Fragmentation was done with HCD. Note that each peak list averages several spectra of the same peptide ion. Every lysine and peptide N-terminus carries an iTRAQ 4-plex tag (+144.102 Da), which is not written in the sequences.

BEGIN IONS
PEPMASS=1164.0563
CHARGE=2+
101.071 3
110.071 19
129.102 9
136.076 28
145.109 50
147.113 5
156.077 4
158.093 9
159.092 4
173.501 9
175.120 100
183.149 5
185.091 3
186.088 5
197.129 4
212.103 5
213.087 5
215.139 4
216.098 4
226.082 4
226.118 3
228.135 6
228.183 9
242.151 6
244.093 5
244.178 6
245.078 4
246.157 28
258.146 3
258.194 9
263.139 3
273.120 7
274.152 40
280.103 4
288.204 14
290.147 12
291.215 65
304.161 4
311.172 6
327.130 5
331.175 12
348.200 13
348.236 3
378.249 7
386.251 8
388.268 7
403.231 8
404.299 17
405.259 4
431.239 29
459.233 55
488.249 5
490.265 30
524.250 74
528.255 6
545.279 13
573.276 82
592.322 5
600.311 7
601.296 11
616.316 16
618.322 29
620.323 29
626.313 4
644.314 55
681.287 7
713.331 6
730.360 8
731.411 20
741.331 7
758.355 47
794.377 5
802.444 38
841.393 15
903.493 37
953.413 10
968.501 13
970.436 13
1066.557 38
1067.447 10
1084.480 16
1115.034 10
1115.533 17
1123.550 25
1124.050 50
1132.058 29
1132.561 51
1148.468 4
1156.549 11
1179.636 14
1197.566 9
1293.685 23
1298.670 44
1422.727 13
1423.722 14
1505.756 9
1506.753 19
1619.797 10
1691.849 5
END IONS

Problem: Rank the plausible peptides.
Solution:
1. EGQNANM[+15.9949]ENLYTALQSIDR: 99%

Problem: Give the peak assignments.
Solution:
* 175.120 = y(1)
* 290.147 = y(2)
* 403.231 = y(3)
* 490.265 = y(4)
* 618.322 = y(5)
* 731.411 = y(6)
* 802.444 = y(7)
* 903.493 = y(8)
* 1066.557 = y(9)
* 1179.636 = y(10)
* 1293.685 = y(11)
* 1422.727 = y(12)
* 274.152 = b(1)
* 331.175 = b(2)
* 459.233 = b(3)
* 573.276 = b(4)
* 644.314 = b(5)
* 758.355 = b(6)
* 158.093 = y(1)-NH3
* 273.120 = y(2)-NH3
* 600.311 = y(5)-H2O
* 601.296 = y(5)-NH3
* 1505.756 = y(13)-CH4SO
* 1619.797 = y(14)-CH4SO
* 741.331 = b(6)-NH3
* 841.393 = b(7)-CH4SO
* 970.436 = b(8)-CH4SO
* 1084.480 = b(9)-CH4SO
* 1197.566 = b(10)-CH4SO
* 246.157 = a(1)
* 431.239 = a(3)
* 545.279 = a(4)
* 616.316 = a(5)
* 730.360 = a(6)
* 1132.058 = p-CH4SO++
* 186.088 = internal GQ
* 216.098 = internal QS
* 226.082 = internal EN-H2O
* 228.135 = internal NL
* 242.151 = internal LQ
* 244.093 = internal EN
* 101.071 = immonium Q
* 136.076 = immonium Y
* 145.109 = cleaved tag
* 1132.561 = p-CH4SO++ isotope
* 1423.722 = y(12) isotope